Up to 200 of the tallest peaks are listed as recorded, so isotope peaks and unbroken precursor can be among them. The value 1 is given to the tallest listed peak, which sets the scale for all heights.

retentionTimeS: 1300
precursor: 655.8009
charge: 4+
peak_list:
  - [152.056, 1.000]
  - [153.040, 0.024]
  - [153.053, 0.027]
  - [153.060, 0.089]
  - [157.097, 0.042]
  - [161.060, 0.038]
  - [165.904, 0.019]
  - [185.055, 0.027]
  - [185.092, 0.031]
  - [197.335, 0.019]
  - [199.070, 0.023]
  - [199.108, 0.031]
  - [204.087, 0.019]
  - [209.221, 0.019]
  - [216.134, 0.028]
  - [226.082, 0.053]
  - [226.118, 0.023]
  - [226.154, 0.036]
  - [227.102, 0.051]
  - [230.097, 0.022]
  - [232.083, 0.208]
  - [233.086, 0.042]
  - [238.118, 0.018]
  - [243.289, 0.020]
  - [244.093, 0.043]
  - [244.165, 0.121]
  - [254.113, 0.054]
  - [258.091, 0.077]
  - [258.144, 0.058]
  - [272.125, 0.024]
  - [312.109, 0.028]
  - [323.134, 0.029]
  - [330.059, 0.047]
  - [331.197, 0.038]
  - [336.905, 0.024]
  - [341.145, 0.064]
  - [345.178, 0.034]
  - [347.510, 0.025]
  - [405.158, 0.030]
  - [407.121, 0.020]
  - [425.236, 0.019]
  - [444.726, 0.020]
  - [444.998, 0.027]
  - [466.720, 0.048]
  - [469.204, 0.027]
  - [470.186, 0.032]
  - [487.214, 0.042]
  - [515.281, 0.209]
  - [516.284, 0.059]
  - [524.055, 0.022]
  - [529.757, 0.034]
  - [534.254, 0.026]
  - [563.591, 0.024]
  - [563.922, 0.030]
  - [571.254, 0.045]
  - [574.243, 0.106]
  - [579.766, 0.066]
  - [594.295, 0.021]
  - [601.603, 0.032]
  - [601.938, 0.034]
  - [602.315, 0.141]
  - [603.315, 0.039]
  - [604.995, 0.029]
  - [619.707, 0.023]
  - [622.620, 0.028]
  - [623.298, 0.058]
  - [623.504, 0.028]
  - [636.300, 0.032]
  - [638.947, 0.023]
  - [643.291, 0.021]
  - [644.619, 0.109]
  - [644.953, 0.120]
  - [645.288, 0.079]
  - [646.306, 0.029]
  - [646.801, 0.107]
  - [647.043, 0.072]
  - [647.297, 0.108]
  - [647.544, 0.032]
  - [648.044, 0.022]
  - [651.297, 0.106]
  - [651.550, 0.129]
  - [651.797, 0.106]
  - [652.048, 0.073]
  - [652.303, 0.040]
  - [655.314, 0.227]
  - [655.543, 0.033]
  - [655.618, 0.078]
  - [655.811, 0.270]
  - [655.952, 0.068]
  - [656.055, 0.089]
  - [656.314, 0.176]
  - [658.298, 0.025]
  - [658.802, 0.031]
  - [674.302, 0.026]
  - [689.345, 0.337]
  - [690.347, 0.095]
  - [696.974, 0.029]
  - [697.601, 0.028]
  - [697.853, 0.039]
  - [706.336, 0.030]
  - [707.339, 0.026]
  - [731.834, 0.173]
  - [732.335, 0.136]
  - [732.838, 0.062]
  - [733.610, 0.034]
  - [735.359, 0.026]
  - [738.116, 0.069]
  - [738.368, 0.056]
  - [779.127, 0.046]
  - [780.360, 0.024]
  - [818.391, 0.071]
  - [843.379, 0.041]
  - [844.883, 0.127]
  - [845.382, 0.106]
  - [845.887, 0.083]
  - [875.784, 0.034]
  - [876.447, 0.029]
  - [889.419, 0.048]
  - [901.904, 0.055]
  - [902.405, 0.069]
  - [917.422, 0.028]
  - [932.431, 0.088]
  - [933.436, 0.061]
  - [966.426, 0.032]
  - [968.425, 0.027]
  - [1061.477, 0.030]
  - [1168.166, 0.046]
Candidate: NDKESPTASKPC(+57.02)FPENESSPSSPK (near certain)
Chemical formula: C109H170N30O43S | Explained intensity: 51%
Peaks accounted for: y3-H2O++ = 157.097, SP internal = 185.092, PT internal = 199.108, SK internal = 216.134, EN-H2O internal = 226.082, y2-H2O+ = 226.154, PE internal = 227.102, PC(+57.02)-CO internal = 230.097, EN internal = 244.093, y2+ = 244.165, SSP-H2O internal = 254.113, PC(+57.02) internal = 258.091, y5++ = 258.144, SSP internal = 272.125, y3+ = 331.197, b3-NH3+ = 341.145, y7++ = 345.178, PC(+57.02)F internal = 405.158, y9++ = 466.720, b4-H2O+ = 469.204, b4-NH3+ = 470.186, b4+ = 487.214, y5+ = 515.281, y5+ isotope = 516.284, b10++ = 529.757, b15+++ = 563.591, b15+++ isotope = 563.922, y11-NH3++ = 571.254, b5+ = 574.243, y11++ = 579.766, b16+++ = 601.603, b16+++ isotope = 601.938, y6+ = 602.315, y6+ isotope = 603.315, b17+++ = 644.619, b17+++ isotope = 644.953, b17+++ 2nd isotope = 645.288, parent-H2O++++ = 651.297, parent-NH3++++ = 651.550, parent-NH3++++ isotope = 651.797, parent-NH3++++ 2nd isotope = 652.048, parent-NH3++++ 3rd isotope = 652.303, b12++ = 658.298, b12++ isotope = 658.802, y7+ = 689.345, y7+ isotope = 690.347, b13++ = 731.834, b13++ isotope = 732.335, b13++ 2nd isotope = 732.838, b14++ = 780.360, y8+ = 818.391, b8+ = 843.379, b15++ = 844.883, b15++ isotope = 845.382, b15++ 2nd isotope = 845.887, b16++ = 901.904, b16++ isotope = 902.405, y9+ = 932.431, y9+ isotope = 933.436, b17++ = 966.426, y10+ = 1061.477

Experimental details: Protease: trypsin. Spectra were acquired by HCD fragmentation.